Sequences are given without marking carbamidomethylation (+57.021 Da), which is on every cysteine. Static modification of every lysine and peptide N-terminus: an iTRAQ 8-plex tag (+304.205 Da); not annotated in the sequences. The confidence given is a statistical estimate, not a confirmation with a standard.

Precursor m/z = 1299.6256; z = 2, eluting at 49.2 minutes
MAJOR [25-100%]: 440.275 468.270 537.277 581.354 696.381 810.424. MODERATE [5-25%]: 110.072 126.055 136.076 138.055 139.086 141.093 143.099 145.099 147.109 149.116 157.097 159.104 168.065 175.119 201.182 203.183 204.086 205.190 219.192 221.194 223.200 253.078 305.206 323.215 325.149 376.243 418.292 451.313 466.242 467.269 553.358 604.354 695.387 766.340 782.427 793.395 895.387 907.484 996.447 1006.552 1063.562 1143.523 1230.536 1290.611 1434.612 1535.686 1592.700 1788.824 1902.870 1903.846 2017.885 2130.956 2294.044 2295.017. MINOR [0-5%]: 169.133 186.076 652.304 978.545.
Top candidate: YIDNPVGTGFSFTENDAGYAR
Reliability: almost certain, 99%
Other possibilities: -
Molecular formula: C109[13C]7H168N29[15N]O38
Theoretical neutral mass: 2597.2341 Da
Matched intensity: 62%
From protein: Carboxypeptidase (C7M84_023805, A0A3R7QLR9)
Location: 151-171
Taxon: Penaeus vannamei
Observed mass: 2597.237 Da
Specificity: one end was not made by the enzyme
Residues whose order the peaks leave open: G9-F10, G18-A20
Ion assignments: y1 (175.119), y4 (466.242), y5 (537.277), y6 (652.304), y7 (766.340), y8 (895.387), y9 (996.447), y10 (1143.523), y11 (1230.536), y13 (1434.612), y14 (1535.686), y15 (1592.700), y17 (1788.824), y18 (1902.870), y19 (2017.885), y20 (2130.956), b1 (468.270), b2 (581.354), b3 (696.381), b4 (810.424), b5 (907.484), b6 (1006.552), b7 (1063.562), b4-NH3 (793.395), a1 (440.275), a2 (553.358), precursor-H2O++ (1290.611), VG internal (157.097), imm Y (136.076)

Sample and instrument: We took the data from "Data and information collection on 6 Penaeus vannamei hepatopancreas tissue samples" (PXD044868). Species of origin: Penaeus vannamei. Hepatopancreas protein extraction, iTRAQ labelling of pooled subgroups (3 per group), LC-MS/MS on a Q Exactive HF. Sample details: material: hepatopancreas; treatment: white spot syndrome virus infection; time: 12 h post infection. Protease: trypsin. Instrument: Q Exactive HF.